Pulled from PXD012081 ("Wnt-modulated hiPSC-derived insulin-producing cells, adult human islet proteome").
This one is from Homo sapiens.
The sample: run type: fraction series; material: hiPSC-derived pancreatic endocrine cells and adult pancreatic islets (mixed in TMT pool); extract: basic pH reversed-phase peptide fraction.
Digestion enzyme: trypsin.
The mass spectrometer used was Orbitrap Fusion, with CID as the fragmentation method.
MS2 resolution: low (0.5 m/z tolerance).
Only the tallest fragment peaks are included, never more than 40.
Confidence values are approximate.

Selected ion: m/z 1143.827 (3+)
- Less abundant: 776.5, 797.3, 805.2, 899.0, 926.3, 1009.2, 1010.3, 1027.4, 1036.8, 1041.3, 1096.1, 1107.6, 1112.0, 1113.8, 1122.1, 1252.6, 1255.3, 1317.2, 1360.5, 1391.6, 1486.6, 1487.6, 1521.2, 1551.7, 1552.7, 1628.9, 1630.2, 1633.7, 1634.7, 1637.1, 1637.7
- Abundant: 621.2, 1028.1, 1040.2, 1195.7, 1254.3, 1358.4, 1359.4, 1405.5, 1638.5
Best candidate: [TMT6plex]-C[Carbamidomethyl]AC[Carbamidomethyl]PSGFSFDQFSSAC[Carbamidomethyl]HDVNEC[Carbamidomethyl]SSSK[TMT6plex]
Chance of being right: 99%
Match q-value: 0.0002; Taxon: Homo sapiens; Observed mass: 3428.459 Da
Assigned peaks: 797.3 y_5 | 926.3 y_6 +E | 1040.2 y_7 +N | 1254.3 y_9 +DV | 1391.6 y_10 +H | 1551.7 y_11 +C[Carbamidomethyl] | 776.5 y_11++ | 899.0 y_14++ +SSA | 1036.8 y_16++ +QF | 1405.5 y_23++ | 621.2 b_3 +[TMT6plex]-C[Carbamidomethyl]AC[Carbamidomethyl] | 805.2 b_5 +PS | 1009.2 b_7 +GF | 1096.1 b_8 +S | 1358.4 b_10 +FD | 1486.6 b_11 +Q | 1633.7 b_12 +F | 1195.7 b_19++ | 1252.6 b_20++ +N | 1317.2 b_21++ +E | 1010.3 b_7 isotope | 1041.3 y_7 isotope | 1255.3 y_9 isotope | 1359.4 b_10 isotope | 1487.6 b_11 isotope | 1552.7 y_11 isotope | 1634.7 b_12 isotope